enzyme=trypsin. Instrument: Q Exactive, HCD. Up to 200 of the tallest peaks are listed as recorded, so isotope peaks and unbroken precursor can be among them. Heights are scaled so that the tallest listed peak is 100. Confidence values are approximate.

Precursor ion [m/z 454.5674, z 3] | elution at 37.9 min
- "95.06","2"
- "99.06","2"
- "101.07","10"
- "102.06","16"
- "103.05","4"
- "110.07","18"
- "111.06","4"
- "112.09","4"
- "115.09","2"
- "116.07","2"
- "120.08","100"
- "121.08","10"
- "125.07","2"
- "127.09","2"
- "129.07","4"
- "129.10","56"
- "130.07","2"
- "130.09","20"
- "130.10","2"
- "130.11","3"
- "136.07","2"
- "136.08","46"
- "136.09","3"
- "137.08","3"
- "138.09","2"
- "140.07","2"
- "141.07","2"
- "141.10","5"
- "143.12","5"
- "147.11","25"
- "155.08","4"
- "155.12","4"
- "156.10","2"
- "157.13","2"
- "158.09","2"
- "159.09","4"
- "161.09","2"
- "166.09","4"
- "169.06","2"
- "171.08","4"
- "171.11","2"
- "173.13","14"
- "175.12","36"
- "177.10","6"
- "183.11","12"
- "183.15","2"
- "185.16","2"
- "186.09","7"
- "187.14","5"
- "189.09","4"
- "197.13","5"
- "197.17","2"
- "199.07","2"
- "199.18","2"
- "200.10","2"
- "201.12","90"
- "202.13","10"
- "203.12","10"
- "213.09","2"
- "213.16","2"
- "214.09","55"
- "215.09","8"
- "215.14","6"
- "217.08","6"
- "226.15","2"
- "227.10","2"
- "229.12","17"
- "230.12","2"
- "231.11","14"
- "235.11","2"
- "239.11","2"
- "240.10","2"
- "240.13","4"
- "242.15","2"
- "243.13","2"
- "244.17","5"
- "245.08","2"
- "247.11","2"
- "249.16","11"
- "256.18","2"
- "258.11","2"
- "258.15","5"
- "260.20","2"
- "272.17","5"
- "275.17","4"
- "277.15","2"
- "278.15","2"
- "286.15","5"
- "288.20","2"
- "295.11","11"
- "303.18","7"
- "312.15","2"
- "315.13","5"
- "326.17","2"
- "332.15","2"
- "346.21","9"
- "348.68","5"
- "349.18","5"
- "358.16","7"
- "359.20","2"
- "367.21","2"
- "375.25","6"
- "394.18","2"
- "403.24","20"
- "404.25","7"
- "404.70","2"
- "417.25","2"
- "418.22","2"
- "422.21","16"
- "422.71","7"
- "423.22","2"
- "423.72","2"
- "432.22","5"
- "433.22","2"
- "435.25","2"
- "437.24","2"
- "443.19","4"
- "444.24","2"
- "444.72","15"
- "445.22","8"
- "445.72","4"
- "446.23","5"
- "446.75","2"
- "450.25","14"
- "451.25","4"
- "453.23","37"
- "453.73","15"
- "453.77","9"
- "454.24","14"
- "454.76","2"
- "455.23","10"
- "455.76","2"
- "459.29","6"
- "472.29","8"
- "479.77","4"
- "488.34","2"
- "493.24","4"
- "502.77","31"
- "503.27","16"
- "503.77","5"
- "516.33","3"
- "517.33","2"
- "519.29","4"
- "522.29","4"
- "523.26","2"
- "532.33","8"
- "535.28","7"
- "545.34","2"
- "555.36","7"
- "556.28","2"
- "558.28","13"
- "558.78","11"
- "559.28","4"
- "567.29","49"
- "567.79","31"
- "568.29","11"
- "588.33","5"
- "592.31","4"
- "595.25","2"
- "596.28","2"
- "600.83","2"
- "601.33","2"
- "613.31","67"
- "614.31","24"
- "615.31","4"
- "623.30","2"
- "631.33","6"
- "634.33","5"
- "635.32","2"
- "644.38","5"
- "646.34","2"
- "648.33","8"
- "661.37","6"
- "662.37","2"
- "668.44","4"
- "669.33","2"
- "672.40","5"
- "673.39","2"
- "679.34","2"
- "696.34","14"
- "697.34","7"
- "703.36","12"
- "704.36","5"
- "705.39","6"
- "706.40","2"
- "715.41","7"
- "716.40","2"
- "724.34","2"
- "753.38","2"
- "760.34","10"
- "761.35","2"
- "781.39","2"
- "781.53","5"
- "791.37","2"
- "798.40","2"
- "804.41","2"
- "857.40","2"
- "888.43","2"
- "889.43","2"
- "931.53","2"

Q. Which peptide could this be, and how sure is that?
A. {"DLEVPGYRQER": "fairly confident, 95%"}

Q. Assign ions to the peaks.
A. y1 (175.12), y3 (432.22), y6 2+ (404.70), y8 2+ (502.77), y9 2+ (567.29), b2 (229.12), b3 (358.16), y1-NH3 (158.09), y2-H2O (286.15), y6-NH3 (791.37), y7-NH3 (888.43), y7-NH3 2+ (444.72), y9-H2O 2+ (558.28), a2 (201.12), EVP internal (326.17), Imm-Q (101.07), Imm-E (102.06), Imm-R-NH3 (112.09), Imm-Y (136.08), Imm-Y M+1 (137.08), a2 M+1 (202.13), b2 M+1 (230.12), y7-NH3 2+ M+1 (445.22), y7-NH3 2+ M+2 (445.72), y8 2+ M+1 (503.27), y8 2+ M+2 (503.77), y9-H2O 2+ M+1 (558.78), y9-H2O 2+ M+2 (559.28), y9 2+ M+1 (567.79), y9 2+ M+2 (568.29), y7-NH3 M+1 (889.43)

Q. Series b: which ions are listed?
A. b2 and b3.